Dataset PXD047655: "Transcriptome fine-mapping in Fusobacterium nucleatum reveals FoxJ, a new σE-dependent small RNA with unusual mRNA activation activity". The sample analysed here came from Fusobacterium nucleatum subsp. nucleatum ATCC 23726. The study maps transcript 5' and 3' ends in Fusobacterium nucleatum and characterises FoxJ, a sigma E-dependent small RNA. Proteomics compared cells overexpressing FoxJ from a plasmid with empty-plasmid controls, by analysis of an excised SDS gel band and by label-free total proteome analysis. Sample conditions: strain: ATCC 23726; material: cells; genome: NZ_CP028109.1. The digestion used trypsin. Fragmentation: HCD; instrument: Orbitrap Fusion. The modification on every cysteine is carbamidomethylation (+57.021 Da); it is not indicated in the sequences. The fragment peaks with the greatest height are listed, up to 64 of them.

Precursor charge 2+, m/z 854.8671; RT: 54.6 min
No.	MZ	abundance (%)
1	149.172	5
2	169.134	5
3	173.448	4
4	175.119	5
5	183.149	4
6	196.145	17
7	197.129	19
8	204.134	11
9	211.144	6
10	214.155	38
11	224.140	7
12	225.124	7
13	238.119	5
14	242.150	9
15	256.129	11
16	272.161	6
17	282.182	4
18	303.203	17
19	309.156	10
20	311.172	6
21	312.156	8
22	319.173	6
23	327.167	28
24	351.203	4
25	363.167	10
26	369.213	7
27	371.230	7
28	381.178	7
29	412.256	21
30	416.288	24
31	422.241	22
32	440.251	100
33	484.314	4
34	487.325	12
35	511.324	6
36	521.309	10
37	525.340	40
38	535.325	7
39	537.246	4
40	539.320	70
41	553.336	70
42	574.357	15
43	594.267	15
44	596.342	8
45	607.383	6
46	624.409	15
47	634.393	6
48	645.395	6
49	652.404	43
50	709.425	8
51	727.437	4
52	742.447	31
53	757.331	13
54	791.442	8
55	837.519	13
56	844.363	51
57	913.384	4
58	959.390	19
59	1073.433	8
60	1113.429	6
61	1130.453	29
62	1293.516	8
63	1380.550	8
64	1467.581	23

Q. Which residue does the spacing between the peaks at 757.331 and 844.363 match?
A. The observed gap, 87.032, agrees with the residue mass of serine (S), 87.032.

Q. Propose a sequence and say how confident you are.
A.
#1 QISSYGNDSYGSMSGR [99%]

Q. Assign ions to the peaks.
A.
| m/z | ion |
|---|---|
| 175.119 | y(1) |
| 214.155 | a(2) |
| 224.140 | b(2)-H2O |
| 225.124 | b(2)-NH3 |
| 242.150 | b(2) |
| 311.172 | b(3)-H2O |
| 312.156 | b(3)-NH3 |
| 319.173 | y(3) |
| 537.246 | y(5) |
| 594.267 | y(6) |
| 757.331 | y(7) |
| 844.363 | y(8) |
| 959.390 | y(9) |
| 1073.433 | y(10) |
| 1113.429 | y(11)-NH3 |
| 1130.453 | y(11) |
| 1293.516 | y(12) |
| 1380.550 | y(13) |
| 1467.581 | y(14) |

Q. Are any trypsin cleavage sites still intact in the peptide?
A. No.

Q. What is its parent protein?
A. Beta-eliminating lyase (tnaA, D5RF17), residues 363 to 378.

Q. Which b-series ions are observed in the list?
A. b2.